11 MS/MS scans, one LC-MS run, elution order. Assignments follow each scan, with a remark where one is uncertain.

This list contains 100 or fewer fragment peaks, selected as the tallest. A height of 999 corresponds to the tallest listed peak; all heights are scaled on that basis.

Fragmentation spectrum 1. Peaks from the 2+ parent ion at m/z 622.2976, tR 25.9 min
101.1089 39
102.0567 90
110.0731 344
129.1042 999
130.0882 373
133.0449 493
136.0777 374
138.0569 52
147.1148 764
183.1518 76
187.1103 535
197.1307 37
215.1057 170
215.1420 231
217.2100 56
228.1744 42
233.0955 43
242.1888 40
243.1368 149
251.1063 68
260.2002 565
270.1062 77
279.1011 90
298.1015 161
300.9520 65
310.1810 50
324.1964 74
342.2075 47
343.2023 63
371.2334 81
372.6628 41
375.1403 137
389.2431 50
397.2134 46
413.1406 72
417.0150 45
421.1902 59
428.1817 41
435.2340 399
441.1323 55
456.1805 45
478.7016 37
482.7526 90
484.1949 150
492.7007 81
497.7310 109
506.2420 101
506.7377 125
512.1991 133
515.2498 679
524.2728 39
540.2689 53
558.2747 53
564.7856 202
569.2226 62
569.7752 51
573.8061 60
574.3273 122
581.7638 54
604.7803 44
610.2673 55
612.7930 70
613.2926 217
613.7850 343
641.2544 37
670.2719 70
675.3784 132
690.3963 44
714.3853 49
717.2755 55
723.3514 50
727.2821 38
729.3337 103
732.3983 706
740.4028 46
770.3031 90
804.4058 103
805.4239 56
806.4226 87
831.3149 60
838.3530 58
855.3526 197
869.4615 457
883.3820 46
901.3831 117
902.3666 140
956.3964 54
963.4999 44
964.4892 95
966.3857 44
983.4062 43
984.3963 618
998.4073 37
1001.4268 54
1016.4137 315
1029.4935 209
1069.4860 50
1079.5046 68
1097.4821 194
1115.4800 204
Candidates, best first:
* DVC(cam)HGTGQEIK 99%
Share of listed intensity explained: 71% | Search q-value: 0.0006 | Taxon: Carnobacterium maltaromaticum
Identified fragments: 101.1089 Imm-K | 102.0567 Imm-E | 110.0731 Imm-H | 129.1042 y(1)-H2O | 130.0882 y(1)-NH3 | 133.0449 Imm-C(cam) | 147.1148 y(1) | 187.1103 a(2) | 215.1057 b(2) | 215.1420 int(EI-CO) | 242.1888 y(2)-H2O | 243.1368 int(EI) | 260.2002 y(2) | 270.1062 int(C(cam)H-CO) | 298.1015 int(C(cam)H) | 371.2334 y(3)-H2O | 375.1403 b(3) | 389.2431 y(3) | 428.1817 b(8)^2 | 435.2340 y(8)^2 | 492.7007 b(9)^2 | 506.2420 y(9)-H2O^2 | 506.7377 y(9)-NH3^2 | 512.1991 b(4) | 515.2498 y(9)^2 | 564.7856 y(10)^2 | 569.2226 b(5) | 574.3273 y(5) | 613.2926 precursor-H2O^2 | 613.7850 precursor-NH3^2 | 670.2719 b(6) | 675.3784 y(6) | 714.3853 y(7)-H2O | 732.3983 y(7) | 855.3526 b(8) | 869.4615 y(8) | 956.3964 a(9) | 966.3857 b(9)-H2O | 984.3963 b(9) | 1029.4935 y(9) | 1069.4860 a(10) | 1097.4821 b(10)

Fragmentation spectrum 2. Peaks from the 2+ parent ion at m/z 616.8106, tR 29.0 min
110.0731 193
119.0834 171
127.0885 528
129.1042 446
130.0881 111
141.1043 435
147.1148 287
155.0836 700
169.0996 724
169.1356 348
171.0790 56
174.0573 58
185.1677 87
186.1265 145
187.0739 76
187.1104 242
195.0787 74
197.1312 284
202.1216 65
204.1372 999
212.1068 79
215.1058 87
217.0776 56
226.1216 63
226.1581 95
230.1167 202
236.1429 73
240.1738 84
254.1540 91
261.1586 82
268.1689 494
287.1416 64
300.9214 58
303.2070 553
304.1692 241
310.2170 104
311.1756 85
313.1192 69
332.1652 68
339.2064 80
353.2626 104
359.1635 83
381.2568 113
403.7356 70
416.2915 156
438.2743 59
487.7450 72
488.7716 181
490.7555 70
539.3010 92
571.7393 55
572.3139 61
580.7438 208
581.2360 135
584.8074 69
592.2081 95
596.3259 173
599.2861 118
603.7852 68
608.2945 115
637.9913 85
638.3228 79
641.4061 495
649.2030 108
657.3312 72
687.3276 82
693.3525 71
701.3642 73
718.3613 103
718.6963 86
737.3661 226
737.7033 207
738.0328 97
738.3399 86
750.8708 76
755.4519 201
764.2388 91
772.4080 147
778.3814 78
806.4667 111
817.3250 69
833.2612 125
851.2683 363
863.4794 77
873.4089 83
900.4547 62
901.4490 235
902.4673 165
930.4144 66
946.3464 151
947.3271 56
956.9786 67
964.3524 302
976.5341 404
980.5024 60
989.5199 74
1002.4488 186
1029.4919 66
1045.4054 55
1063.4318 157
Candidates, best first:
* AN(deam)GSM(ox)NPQIVGK 99%
Share of listed intensity explained: 27% | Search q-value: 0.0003 | Taxon: Carnobacterium maltaromaticum
Identified fragments: 129.1042 y(1)-H2O | 130.0881 y(1)-NH3 | 147.1148 y(1) | 186.1265 y(2)-H2O | 187.0739 b(2) | 187.1104 y(2)-NH3 | 204.1372 y(2) | 303.2070 y(3) | 313.1192 b(4)-H2O | 339.2064 int(PQI) | 416.2915 y(4) | 438.2743 int(PQIV) | 584.8074 precursor-CH4SO^2 | 592.2081 b(6) | 608.2945 precursor-NH3^2 | 641.4061 y(6) | 755.4519 y(7) | 817.3250 b(8) | 930.4144 b(9) | 989.5199 y(9)

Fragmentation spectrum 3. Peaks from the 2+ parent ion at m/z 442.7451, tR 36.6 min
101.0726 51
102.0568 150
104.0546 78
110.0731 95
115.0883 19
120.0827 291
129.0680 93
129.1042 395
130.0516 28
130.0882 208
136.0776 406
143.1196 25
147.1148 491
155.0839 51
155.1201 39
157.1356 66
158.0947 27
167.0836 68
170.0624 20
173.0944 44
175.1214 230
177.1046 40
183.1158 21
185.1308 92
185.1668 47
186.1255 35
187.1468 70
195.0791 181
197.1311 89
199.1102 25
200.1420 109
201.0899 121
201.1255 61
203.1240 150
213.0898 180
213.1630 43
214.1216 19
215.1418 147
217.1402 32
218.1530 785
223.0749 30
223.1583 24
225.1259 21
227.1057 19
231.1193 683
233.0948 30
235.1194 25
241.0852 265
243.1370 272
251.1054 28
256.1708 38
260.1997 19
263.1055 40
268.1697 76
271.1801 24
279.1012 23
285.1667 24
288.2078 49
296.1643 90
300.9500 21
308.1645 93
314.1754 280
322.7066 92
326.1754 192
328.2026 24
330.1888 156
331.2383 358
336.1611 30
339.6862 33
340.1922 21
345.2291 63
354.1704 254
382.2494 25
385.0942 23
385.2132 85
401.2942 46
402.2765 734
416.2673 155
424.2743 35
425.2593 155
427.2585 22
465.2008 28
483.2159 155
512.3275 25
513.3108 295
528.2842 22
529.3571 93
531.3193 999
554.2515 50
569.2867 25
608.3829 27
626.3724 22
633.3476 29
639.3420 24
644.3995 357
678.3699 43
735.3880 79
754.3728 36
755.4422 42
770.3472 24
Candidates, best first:
* EE(-h2o)IEALAK 55%
* E(-h2o)EIEALAK 35%
Identified fragments under the best match: 102.0568 a(1) | 129.1042 y(1)-H2O | 130.0882 y(1)-NH3 | 147.1148 y(1) | 157.1356 int(AL-CO) | 173.0944 int(EA-CO) | 185.1308 int(AL) | 197.1311 int(E(-h2o)I-CO) | 200.1420 y(2)-H2O | 201.0899 int(EA) | 201.1255 y(2)-NH3 | 213.0898 a(2) | 215.1418 int(IE-CO) | 218.1530 y(2) | 223.0749 b(2)-H2O | 225.1259 int(E(-h2o)I) | 241.0852 b(2) | 243.1370 int(IE) | 256.1708 int(ALA) | 296.1643 int(IEA-H2O) | 314.1754 int(IEA) | 322.7066 y(6)^2 | 326.1754 a(3) | 331.2383 y(3) | 336.1611 b(3)-H2O | 354.1704 b(3) | 385.2132 int(EALA) | 402.2765 y(4) | 427.2585 int(IEAL) | 465.2008 b(4)-H2O | 483.2159 b(4) | 513.3108 y(5)-H2O | 531.3193 y(5) | 554.2515 b(5) | 755.4422 y(7)

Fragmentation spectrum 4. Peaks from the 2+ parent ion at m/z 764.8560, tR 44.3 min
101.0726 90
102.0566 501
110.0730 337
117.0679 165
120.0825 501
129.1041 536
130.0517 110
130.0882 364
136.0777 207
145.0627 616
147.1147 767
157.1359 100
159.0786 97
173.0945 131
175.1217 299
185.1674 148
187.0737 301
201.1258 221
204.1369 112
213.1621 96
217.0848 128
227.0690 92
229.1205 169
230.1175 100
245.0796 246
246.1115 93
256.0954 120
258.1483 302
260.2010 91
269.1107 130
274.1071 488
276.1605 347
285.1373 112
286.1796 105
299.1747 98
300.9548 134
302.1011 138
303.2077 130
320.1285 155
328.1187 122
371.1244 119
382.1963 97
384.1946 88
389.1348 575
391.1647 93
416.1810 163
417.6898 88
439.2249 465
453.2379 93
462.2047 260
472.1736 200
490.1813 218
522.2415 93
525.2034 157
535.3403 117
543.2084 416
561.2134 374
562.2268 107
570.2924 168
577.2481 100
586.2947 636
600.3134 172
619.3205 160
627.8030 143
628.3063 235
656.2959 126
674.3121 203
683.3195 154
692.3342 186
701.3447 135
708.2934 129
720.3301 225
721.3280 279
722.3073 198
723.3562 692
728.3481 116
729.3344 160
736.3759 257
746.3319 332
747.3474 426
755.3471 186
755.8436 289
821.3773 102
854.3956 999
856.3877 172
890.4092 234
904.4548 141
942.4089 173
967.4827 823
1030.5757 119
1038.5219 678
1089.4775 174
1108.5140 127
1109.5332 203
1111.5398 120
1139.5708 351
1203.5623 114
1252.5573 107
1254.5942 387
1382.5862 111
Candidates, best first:
* SGEDTAIMHFYEK picked at isotope +1 99%
Share of listed intensity explained: 67% | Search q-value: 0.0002 | Taxon: Carnobacterium maltaromaticum
Identified fragments: 102.0566 Imm-E | 110.0730 Imm-H | 117.0679 a(2) | 120.0825 Imm-F | 129.1041 y(1)-H2O | 130.0882 y(1)-NH3 | 136.0777 Imm-Y | 145.0627 b(2) | 147.1147 y(1) | 159.0786 int(GE-CO) | 173.0945 int(TA) | 187.0737 int(GE) | 217.0848 int(DT) | 227.0690 int(ED-H2O) | 245.0796 int(ED) | 246.1115 a(3) | 256.0954 b(3)-H2O | 258.1483 y(2)-H2O | 269.1107 int(MH) | 274.1071 b(3) | 276.1605 y(2) | 285.1373 int(HF) | 286.1796 int(TAI) | 302.1011 int(GED) | 371.1244 b(4)-H2O | 382.1963 int(IMH) | 389.1348 b(4) | 416.1810 int(MHF) | 439.2249 y(3) | 472.1736 b(5)-H2O | 490.1813 b(5) | 543.2084 b(6)-H2O | 570.2924 y(9)^2 | 577.2481 int(HFYE) | 586.2947 y(4) | 627.8030 y(10)^2 | 628.3063 y(10)^2+i | 656.2959 b(7)-H2O | 674.3121 b(7) | 683.3195 y(11)-H2O^2 | 723.3562 y(5) | 755.3471 precursor-H2O^2 | 755.8436 precursor-NH3^2 | 854.3956 y(6) | 942.4089 b(9) | 967.4827 y(7) | 1038.5219 y(8) | 1089.4775 b(10) | 1139.5708 y(9) | 1252.5573 b(11) | 1254.5942 y(10)

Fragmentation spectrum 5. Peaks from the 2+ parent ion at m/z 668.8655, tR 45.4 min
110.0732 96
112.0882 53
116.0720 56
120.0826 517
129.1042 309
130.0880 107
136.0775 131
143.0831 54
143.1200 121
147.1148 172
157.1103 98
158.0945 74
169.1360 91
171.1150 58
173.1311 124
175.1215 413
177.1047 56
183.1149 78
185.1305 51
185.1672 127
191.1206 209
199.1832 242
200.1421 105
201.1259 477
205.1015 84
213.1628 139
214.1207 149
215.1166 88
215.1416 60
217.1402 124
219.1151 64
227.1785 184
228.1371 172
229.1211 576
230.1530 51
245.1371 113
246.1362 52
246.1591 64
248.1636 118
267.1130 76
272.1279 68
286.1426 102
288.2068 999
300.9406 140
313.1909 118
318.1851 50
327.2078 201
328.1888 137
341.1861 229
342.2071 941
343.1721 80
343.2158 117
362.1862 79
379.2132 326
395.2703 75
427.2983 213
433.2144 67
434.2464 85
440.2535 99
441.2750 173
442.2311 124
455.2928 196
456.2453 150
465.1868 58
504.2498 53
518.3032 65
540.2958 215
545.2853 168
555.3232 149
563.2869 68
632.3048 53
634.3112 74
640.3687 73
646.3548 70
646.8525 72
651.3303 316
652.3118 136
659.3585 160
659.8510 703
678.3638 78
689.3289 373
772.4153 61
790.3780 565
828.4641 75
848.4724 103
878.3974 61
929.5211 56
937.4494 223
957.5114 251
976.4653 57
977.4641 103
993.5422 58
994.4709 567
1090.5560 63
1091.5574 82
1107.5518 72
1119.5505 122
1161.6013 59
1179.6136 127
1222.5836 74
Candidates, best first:
* RGETLSLAEFGR picked at isotope +1 60%
* another sequence or form 40%
Identified fragments: 112.0882 Imm-R-NH3 | 120.0826 Imm-F | 157.1103 y(1)-H2O | 158.0945 y(1)-NH3 | 175.1215 y(1) | 215.1166 y(2)-NH3 | 343.1721 b(3) | 362.1862 y(3)-NH3 | 379.2132 y(3) | 659.3585 precursor-H2O^2 | 659.8510 precursor-NH3^2 | 828.4641 b(8) | 929.5211 a(9) | 957.5114 b(9) | 993.5422 y(9) | 1161.6013 b(11) | 1179.6136 y(11)

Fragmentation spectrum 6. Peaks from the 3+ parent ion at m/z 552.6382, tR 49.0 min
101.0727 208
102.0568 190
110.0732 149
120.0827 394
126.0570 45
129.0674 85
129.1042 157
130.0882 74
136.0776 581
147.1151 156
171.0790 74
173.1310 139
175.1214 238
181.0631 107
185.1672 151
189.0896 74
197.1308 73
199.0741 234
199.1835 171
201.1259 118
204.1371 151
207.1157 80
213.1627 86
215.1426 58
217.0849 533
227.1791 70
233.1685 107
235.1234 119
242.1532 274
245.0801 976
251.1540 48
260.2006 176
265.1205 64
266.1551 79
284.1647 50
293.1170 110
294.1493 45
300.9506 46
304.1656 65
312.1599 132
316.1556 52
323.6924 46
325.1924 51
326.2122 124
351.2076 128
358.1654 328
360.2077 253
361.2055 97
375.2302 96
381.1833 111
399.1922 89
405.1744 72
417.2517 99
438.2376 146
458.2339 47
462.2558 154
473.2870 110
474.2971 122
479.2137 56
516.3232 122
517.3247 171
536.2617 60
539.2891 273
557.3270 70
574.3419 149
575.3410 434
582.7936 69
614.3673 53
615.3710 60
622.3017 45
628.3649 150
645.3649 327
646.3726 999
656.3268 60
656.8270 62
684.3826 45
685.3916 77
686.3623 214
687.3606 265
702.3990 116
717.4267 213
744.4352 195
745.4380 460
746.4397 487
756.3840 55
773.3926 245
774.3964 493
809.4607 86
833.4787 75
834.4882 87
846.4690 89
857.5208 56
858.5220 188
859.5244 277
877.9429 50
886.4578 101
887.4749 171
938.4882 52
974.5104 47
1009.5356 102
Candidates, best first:
* HPLNIAYEAATVDLK picked at isotope +1 99%
Share of listed intensity explained: 27% | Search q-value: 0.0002
Identified fragments: 102.0568 Imm-E | 110.0732 Imm-H | 129.1042 y(1)-H2O | 130.0882 y(1)-NH3 | 136.0776 Imm-Y | 147.1151 y(1) | 235.1234 b(2) | 260.2006 y(2) | 316.1556 int(TVD) | 323.6924 b(6)^2 | 325.1924 int(PLN) | 375.2302 y(3) | 462.2558 b(4) | 474.2971 y(4) | 557.3270 b(5)-H2O | 575.3410 b(5) | 582.7936 b(11)-NH3^2 | 628.3649 b(6)-H2O | 646.3726 b(6) | 717.4267 y(7) | 846.4690 y(8) | 938.4882 b(8) | 1009.5356 y(9)

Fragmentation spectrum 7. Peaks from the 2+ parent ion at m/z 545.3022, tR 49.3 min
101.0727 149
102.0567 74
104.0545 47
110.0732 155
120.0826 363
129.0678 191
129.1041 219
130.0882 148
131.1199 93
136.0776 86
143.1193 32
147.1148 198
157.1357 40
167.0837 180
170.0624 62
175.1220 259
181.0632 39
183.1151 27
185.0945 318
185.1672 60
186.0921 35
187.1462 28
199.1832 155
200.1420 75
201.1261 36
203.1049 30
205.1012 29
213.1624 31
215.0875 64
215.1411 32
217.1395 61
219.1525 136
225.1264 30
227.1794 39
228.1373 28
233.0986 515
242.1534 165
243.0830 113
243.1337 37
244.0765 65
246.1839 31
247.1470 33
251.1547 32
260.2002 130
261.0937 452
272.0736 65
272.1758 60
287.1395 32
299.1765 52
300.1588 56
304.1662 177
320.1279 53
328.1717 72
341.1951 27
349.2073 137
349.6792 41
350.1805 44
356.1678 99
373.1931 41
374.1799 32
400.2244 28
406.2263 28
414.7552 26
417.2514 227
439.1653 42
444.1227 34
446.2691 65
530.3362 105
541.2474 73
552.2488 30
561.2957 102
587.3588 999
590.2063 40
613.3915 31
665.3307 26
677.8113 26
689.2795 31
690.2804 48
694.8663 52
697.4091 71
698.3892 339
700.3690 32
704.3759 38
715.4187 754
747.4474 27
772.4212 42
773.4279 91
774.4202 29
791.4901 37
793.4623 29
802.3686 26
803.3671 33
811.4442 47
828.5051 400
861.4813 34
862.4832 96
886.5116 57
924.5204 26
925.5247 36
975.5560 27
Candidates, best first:
* EMIQGLLER picked at isotope +1 99%
Share of listed intensity explained: 53% | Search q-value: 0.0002 | Taxon: Carnobacterium maltaromaticum
Identified fragments: 101.0727 Imm-Q | 102.0567 a(1) | 104.0545 Imm-M | 175.1220 y(1) | 199.1832 int(LL-CO) | 227.1794 int(LL) | 233.0986 a(2) | 242.1534 int(IQ) | 243.0830 b(2)-H2O | 261.0937 b(2) | 287.1395 y(2)-NH3 | 299.1765 int(IQG) | 304.1662 y(2) | 349.2073 y(6)-H2O^2 | 356.1678 b(3)-H2O | 373.1931 int(MIQ) | 374.1799 b(3) | 400.2244 y(3)-NH3 | 414.7552 y(7)^2 | 417.2514 y(3) | 530.3362 y(4) | 541.2474 b(5)-H2O | 587.3588 y(5) | 697.4091 y(6)-H2O | 698.3892 y(6)-NH3 | 715.4187 y(6) | 828.5051 y(7)

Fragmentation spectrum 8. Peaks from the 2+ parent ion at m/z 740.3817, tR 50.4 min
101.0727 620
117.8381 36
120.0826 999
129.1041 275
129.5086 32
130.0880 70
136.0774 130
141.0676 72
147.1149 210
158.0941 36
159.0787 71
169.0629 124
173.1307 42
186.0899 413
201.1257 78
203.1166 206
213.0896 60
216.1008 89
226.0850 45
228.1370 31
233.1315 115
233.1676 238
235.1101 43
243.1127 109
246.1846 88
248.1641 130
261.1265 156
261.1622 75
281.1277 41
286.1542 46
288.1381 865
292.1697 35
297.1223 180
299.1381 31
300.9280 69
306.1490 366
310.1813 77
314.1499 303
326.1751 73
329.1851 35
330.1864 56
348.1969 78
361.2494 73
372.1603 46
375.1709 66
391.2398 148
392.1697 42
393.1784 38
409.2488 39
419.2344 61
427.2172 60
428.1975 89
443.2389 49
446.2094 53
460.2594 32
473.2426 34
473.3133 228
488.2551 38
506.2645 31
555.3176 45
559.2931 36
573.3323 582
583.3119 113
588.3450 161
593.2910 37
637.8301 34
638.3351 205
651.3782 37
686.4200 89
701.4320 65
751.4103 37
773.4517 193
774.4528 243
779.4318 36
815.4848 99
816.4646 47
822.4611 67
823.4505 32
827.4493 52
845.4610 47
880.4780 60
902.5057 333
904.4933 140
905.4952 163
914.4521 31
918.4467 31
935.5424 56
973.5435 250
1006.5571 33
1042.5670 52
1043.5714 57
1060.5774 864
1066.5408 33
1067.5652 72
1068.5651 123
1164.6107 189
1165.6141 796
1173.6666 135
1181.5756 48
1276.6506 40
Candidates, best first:
* ANQPYMSLPDITK picked at isotope +2 99%
Share of listed intensity explained: 41% | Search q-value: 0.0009 | Taxon: Carnobacterium maltaromaticum
Identified fragments: 101.0727 Imm-Q | 129.1041 y(1)-H2O | 130.0880 y(1)-NH3 | 136.0774 Imm-Y | 147.1149 y(1) | 158.0941 a(2) | 169.0629 b(2)-NH3 | 186.0899 b(2) | 248.1641 y(2) | 286.1542 a(3) | 297.1223 b(3)-NH3 | 314.1499 b(3) | 326.1751 int(LPD) | 361.2494 y(3) | 392.1697 int(PYM) | 555.3176 y(5)-H2O | 573.3323 y(5) | 637.8301 y(11)-H2O^2 | 638.3351 y(11)-H2O^2+i | 686.4200 y(6) | 773.4517 y(7) | 774.4528 y(7)+i | 904.4933 y(8) | 905.4952 y(8)+i | 1067.5652 y(9) | 1068.5651 y(9)+i | 1164.6107 y(10) | 1165.6141 y(10)+i

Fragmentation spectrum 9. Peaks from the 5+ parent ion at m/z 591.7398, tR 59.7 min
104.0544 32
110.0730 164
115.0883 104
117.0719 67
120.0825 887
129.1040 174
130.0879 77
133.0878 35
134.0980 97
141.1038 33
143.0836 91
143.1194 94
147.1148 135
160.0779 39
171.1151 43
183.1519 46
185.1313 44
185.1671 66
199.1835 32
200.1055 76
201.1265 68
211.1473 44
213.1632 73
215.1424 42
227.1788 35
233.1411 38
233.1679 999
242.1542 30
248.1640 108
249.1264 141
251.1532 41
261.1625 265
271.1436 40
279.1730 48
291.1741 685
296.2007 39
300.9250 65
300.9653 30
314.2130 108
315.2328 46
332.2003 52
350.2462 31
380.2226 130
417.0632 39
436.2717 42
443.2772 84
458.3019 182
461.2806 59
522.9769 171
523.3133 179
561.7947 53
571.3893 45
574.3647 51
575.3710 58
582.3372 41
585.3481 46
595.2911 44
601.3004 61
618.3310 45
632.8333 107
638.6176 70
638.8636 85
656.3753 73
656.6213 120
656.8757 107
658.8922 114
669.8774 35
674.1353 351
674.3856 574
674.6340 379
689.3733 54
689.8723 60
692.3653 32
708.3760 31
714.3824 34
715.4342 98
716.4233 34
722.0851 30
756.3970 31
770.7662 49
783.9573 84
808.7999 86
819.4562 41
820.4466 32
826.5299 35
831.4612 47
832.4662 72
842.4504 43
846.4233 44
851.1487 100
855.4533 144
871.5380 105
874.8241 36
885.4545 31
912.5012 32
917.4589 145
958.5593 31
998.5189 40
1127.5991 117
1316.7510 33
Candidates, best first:
* FIAAGALFDRDPIHIFGAGIGDKLPITK picked at isotope +1 99%
Share of listed intensity explained: 47% | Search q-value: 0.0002 | Taxon: Carnobacterium maltaromaticum
Identified fragments: 110.0730 Imm-H | 115.0883 int(AA-CO) | 120.0825 Imm-F | 129.1040 y(1)-H2O | 130.0879 y(1)-NH3 | 143.0836 int(AA) | 143.1194 int(GI-CO) | 147.1148 y(1) | 171.1151 int(GI) | 183.1519 int(PI-CO) | 185.1313 int(IA) | 200.1055 int(AAG) | 211.1473 int(PI) | 215.1424 int(IT) | 233.1679 a(2) | 242.1542 int(GAL) | 248.1640 y(2) | 251.1532 int(IH) | 261.1625 b(2) | 271.1436 int(AAGA) | 332.2003 b(3) | 350.2462 y(6)^2 | 436.2717 y(8)^2 | 458.3019 y(4) | 522.9769 y(15)^3 | 523.3133 y(15)^3+i | 571.3893 y(5) | 585.3481 y(12)^2 | 658.8922 y(13)^2 | 715.4342 y(14)^2 | 770.7662 y(21)^3 | 783.9573 y(15)^2 | 819.4562 b(15)^2 | 851.1487 y(24)^3 | 871.5380 y(8) | 874.8241 y(25)^3 | 912.5012 b(17)-H2O^2 | 1316.7510 y(13)

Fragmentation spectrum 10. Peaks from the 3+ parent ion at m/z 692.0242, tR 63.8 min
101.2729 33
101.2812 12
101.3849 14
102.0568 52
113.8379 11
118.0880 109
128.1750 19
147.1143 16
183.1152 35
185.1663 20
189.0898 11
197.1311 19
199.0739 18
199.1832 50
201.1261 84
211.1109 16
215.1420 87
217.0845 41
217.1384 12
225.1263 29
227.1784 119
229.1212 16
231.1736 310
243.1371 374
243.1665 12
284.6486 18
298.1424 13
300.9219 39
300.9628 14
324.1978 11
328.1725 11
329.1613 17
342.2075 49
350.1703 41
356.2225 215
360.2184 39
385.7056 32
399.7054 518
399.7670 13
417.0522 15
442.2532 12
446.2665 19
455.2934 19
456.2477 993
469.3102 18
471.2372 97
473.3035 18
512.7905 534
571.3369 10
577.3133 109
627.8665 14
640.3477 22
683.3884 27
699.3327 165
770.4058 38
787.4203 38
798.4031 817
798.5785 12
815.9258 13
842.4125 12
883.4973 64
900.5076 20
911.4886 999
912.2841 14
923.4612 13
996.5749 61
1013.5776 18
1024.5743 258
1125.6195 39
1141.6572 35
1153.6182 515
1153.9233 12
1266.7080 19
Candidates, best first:
* EVSEEDMLGALLFGHN(deam)AIK 45%
* EVSEEDMLGALIFGHN(deam)AIK 45%
* another sequence or form 10%
Identified fragments under the best match: 102.0568 a(1) | 147.1143 y(1) | 201.1261 a(2) | 211.1109 b(2)-H2O | 229.1212 b(2) | 298.1424 b(3)-H2O | 385.7056 y(7)-NH3^2 | 446.2665 y(4) | 571.3369 y(11)^2 | 627.8665 y(12)^2 | 640.3477 y(6) | 770.4058 y(7)-NH3 | 787.4203 y(7) | 900.5076 y(8) | 923.4612 y(17)^2 | 996.5749 y(9)-NH3 | 1013.5776 y(9) | 1141.6572 y(11)

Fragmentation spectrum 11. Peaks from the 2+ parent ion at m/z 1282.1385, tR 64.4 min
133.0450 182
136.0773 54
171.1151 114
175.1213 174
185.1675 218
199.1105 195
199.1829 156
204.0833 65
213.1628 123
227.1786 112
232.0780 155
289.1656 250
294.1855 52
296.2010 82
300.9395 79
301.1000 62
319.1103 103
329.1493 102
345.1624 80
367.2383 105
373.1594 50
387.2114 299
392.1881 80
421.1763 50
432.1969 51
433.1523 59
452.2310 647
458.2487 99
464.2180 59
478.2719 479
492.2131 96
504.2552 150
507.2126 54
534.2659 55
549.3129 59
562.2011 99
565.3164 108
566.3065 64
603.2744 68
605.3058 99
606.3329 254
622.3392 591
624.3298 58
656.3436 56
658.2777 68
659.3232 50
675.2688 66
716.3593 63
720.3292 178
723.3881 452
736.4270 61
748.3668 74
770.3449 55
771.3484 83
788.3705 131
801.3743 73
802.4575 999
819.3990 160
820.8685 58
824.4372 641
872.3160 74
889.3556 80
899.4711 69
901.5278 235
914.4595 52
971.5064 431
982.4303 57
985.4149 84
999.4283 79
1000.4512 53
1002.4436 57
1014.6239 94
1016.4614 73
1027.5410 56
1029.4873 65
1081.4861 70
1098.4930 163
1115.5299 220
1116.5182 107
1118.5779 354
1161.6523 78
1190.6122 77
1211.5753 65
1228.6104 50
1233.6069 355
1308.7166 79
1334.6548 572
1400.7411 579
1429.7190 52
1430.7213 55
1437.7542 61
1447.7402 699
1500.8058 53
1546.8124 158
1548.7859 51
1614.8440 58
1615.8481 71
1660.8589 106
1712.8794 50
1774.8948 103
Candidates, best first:
* LIC(cam)ASNENNVLTDFFTTGIYNR picked at isotope +1 99%
Share of listed intensity explained: 56% | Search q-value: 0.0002 | Taxon: Carnobacterium maltaromaticum
Identified fragments: 133.0450 Imm-C(cam) | 136.0773 Imm-Y | 171.1151 int(GI) | 175.1213 y(1) | 185.1675 int(VL-CO) | 199.1829 a(2) | 204.0833 int(C(cam)A-CO) | 213.1628 int(VL) | 227.1786 b(2) | 232.0780 int(C(cam)A) | 289.1656 y(2) | 301.1000 int(C(cam)AS-H2O) | 319.1103 int(C(cam)AS) | 345.1624 int(IC(cam)A) | 387.2114 b(3) | 432.1969 int(IC(cam)AS) | 433.1523 int(C(cam)ASN) | 452.2310 y(3) | 458.2487 b(4) | 565.3164 y(4) | 622.3392 y(5) | 659.3232 b(6) | 723.3881 y(6) | 771.3484 b(7)-NH3 | 788.3705 b(7) | 824.4372 y(7) | 971.5064 y(8) | 999.4283 b(9)-NH3 | 1016.4614 b(9) | 1098.4930 b(10)-NH3 | 1115.5299 b(10) | 1118.5779 y(9) | 1228.6104 b(11) | 1233.6069 y(10) | 1334.6548 y(11) | 1429.7190 y(12)-H2O | 1430.7213 y(12)-NH3 | 1447.7402 y(12) | 1546.8124 y(13) | 1660.8589 y(14) | 1774.8948 y(15)

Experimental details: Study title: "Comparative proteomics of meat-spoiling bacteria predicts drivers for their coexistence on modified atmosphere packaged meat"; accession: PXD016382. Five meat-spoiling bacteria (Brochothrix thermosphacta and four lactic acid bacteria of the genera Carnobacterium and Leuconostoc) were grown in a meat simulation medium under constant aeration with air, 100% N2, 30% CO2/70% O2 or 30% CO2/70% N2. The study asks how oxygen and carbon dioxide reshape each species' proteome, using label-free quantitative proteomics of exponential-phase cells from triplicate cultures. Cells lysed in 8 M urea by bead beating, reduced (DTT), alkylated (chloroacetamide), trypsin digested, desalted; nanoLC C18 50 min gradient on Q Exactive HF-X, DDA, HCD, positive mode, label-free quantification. Proteins were cut into peptides with trypsin. The mass spectrometer used was Q Exactive HF-X, with HCD as the fragmentation method.